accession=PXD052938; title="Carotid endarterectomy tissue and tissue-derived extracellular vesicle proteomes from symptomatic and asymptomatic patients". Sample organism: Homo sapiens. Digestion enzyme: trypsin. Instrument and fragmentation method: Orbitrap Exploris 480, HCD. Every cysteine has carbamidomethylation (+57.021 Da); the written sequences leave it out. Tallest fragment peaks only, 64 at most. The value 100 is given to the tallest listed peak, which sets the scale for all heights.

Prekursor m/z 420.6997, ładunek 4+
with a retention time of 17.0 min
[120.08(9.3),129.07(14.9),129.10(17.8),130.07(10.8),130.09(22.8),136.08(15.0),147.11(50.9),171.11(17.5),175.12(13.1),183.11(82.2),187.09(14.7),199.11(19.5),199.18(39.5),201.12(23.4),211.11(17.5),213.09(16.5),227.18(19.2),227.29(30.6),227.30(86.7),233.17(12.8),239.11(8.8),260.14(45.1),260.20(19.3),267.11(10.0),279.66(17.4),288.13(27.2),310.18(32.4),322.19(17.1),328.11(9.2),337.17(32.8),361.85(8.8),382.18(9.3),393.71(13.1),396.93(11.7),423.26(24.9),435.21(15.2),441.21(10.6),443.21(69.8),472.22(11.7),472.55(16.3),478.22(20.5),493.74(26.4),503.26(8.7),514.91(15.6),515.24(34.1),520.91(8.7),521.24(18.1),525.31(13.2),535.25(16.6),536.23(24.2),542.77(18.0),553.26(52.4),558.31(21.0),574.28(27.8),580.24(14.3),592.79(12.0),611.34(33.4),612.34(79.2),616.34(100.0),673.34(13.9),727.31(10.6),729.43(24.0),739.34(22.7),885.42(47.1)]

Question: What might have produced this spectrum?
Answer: TQEHTPTPDDHVFR (firm)

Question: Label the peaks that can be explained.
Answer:
m/z 175.12: y1
m/z 322.19: y2
m/z 558.31: y4
m/z 279.66: y4^2+
m/z 673.34: y5
m/z 337.17: y5^2+
m/z 885.42: y7
m/z 443.21: y7^2+
m/z 493.74: y8^2+
m/z 361.85: y9^3+
m/z 592.79: y10^2+
m/z 441.21: y11^3+
m/z 213.09: b2-NH3
m/z 580.24: b5-NH3
m/z 328.11: int. PDD
m/z 120.08: immonium F

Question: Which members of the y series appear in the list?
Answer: y1, y2, y4, y5, y7, y8, y9, y10 and y11.

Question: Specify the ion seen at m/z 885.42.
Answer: The ion y7 accounts for m/z 885.42: the last 7 residues (PDDHVFR), charge 1+.

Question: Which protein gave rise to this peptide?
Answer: Inactive carboxypeptidase-like protein X2 (CPXM2, Q8N436), residues 536 to 549.

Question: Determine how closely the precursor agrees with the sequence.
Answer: Calculated m/z 420.6998 implies an error of -0.2 ppm.